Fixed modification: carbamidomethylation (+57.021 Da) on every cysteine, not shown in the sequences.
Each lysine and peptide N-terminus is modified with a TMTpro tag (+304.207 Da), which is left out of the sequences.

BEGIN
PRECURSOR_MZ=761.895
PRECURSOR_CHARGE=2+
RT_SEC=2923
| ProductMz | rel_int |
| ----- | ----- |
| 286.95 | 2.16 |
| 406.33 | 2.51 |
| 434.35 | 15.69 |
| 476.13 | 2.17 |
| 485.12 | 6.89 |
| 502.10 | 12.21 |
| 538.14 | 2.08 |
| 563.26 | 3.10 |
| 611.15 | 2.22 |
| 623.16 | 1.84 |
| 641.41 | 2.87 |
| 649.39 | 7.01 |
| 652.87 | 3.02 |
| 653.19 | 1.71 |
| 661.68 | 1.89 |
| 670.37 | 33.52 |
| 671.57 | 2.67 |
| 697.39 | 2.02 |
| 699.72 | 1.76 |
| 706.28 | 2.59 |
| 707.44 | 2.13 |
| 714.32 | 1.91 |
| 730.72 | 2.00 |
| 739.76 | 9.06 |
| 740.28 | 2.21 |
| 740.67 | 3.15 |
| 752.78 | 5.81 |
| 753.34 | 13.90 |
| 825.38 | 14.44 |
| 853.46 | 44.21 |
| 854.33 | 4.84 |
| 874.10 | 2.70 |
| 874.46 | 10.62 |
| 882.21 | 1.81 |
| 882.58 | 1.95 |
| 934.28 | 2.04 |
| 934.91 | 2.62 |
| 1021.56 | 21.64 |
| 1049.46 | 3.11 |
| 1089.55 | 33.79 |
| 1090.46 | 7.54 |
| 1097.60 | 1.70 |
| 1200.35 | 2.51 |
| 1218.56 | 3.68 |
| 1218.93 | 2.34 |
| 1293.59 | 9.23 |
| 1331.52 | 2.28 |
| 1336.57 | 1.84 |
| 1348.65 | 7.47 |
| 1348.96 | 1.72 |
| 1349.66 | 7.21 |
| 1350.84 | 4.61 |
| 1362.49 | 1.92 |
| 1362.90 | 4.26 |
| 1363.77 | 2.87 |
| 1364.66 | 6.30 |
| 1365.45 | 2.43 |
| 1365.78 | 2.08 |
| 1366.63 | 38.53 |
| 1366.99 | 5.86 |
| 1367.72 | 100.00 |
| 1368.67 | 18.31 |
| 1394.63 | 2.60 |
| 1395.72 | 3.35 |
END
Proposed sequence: ESQGFPAPTER (confident)
Modifications: only the fixed ones
Calculated mass: 1521.7748 Da
Protein match: Putative cytochrome P450 (KY5_6369c, A0A291QIN3)
Organism: Streptomyces formicae
Fragment matches:
- 853.46: b5
- 1089.55: y10
- 670.37: y6
- 1021.56: b7
- 434.35: b1
- 825.38: a5
- 502.10: y9(2+) or y4
- 874.46: y8
- 1090.46: y10 13C
- 1348.65: b10
- 649.39: b3
- 854.33: b5 13C
- 671.57: y6 13C
- 706.28: b4
- 406.33: a1

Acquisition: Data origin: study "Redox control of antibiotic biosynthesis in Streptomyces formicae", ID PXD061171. The sample was sourced from Streptomyces formicae. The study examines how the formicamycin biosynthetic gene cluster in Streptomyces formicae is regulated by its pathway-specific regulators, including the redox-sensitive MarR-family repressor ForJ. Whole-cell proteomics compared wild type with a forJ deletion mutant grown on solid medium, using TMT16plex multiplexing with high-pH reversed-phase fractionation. Sample conditions: material: whole-cell biomass; medium: SFM agar; time: 5 days growth. Proteins were proteolysed with trypsin. Fragment spectra were generated by CID and measured on Orbitrap Eclipse. Fragment masses are of low resolution, good to about 0.5 m/z.